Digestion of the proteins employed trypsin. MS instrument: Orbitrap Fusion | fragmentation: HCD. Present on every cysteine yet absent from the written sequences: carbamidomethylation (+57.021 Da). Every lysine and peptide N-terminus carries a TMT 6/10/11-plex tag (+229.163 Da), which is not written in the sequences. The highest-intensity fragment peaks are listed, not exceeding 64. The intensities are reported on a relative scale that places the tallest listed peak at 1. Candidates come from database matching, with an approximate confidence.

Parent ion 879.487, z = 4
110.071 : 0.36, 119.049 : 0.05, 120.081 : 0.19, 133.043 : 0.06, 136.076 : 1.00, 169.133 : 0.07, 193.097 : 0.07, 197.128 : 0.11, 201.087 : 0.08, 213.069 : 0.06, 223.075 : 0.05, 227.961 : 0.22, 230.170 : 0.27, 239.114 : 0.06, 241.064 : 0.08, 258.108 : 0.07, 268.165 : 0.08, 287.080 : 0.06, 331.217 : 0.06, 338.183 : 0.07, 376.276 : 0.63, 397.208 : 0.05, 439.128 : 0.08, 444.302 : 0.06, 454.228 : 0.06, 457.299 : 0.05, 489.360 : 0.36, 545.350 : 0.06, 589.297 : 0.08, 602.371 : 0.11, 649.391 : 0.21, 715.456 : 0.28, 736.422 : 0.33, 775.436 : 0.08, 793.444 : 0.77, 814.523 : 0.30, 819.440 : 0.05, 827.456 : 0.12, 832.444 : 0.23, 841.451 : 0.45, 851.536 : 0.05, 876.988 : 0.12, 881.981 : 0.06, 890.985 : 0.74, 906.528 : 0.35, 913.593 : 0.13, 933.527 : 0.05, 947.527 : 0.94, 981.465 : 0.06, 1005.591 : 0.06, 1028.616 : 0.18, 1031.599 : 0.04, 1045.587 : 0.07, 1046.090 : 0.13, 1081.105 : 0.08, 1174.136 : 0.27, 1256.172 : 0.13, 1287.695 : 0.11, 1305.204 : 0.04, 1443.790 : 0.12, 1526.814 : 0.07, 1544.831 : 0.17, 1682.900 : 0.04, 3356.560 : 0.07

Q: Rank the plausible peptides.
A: TLTGIVVDSGDGVTHVIPVAEGYVIGSCIK 0.99

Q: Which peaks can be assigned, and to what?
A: 136.076 immonium Y; 947.527 b17(2+); 793.444 y5; 890.985 b16(2+); 376.276 y1; 841.451 b15(2+); 110.071 immonium H; 489.360 y2; 906.528 y6; 736.422 y4; 814.523 b6; 715.456 b5; 1174.136 b22(2+); 230.170 intact tag; 832.444 b15-H2O(2+); 649.391 y3; 1028.616 b8; 1544.831 b14; 913.593 b7; 1046.090 b19(2+)+i; 1443.790 b13; 602.371 b4; 197.128 internal-PV; 1287.695 b11; 201.087 internal-AE; 1081.105 b20(2+); 268.165 internal-PVA; 775.436 y5-H2O; 1045.587 b19(2+); 1526.814 b14-H2O; 169.133 internal-PV-CO; 338.183 internal-VTH; 258.108 internal-AEG; 881.981 b16-H2O(2+); 1005.591 y7; 454.228 internal-PVAEG; 444.302 b2; 331.217 b1; 133.043 immonium C(cam); 239.114 internal-TH; 545.350 b3; 397.208 internal-PVAE; 1305.204 b24(2+)

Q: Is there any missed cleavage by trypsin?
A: It has none.

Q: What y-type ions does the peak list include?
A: y1, y2, y3, y4, y5, y6 and y7.

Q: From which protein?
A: Actin-related protein 3 (Arp3, P32392), residues 162 to 191.

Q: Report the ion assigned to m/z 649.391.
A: It is y3 at m/z 649.391: the last 3 residues (CIK), charge 1+.